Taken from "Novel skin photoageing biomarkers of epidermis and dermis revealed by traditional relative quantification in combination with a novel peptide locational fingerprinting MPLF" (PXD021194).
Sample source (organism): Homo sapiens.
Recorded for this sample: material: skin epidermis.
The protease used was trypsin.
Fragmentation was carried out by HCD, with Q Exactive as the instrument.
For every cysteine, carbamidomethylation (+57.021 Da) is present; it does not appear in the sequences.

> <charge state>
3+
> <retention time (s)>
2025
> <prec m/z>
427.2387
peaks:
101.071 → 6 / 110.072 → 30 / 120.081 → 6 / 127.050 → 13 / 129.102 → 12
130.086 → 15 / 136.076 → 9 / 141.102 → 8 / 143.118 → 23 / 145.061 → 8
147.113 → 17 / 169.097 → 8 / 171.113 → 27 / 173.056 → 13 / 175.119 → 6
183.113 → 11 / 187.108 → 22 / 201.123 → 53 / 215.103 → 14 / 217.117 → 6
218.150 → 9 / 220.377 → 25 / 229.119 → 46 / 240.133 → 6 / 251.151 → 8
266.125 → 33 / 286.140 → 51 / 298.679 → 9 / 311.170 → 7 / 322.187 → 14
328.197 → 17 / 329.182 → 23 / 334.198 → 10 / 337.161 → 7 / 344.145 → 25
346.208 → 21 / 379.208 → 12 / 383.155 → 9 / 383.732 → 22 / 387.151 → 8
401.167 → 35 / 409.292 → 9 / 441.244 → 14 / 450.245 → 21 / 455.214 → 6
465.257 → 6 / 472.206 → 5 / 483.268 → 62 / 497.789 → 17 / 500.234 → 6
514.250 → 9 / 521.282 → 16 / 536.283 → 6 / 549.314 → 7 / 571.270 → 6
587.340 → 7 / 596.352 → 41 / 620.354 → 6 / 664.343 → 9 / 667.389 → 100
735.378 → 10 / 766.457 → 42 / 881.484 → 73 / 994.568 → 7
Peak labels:
y1	147.113
y2	218.150
y3	346.208
y4	483.268
y5	596.352
y5 2+	298.679
y6	667.389
y6 2+	334.198
y7	766.457
y7 2+	383.732
y8	881.484
y8 2+	441.244
y9	994.568
y9 2+	497.789
b2	171.113
b3	286.140
b5	514.250
y1-H2O	129.102
y1-NH3	130.086
y2-NH3	201.123
y3-H2O	328.197
y3-NH3	329.182
y4-H2O	465.257
a2	143.118
internal GD-CO	145.061
internal GD	173.056
internal DV-CO	187.108
internal DV	215.103
internal DL	229.119
internal LH	251.151
internal HQ	266.125
internal ALH	322.187
internal HQA	337.161
internal DLD	344.145
internal LHQ	379.208
internal GDLD	401.167
internal ALHQ	450.245
immonium Q	101.071
immonium H	110.072
Possible peptides:
  LGDLDVALHQAK | 99%
Chemical formula: C56H94N16O18 | Monoisotopic mass: 1278.6932 Da | Precursor error: +0.8 ppm | Backbone bonds with an ion: 10 of 11 | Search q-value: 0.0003 | From protein: Keratin, type II cytoskeletal 79 (KRT79, Q5XKE5) | Residues: 408-419 | Measured neutral mass: 1278.694 Da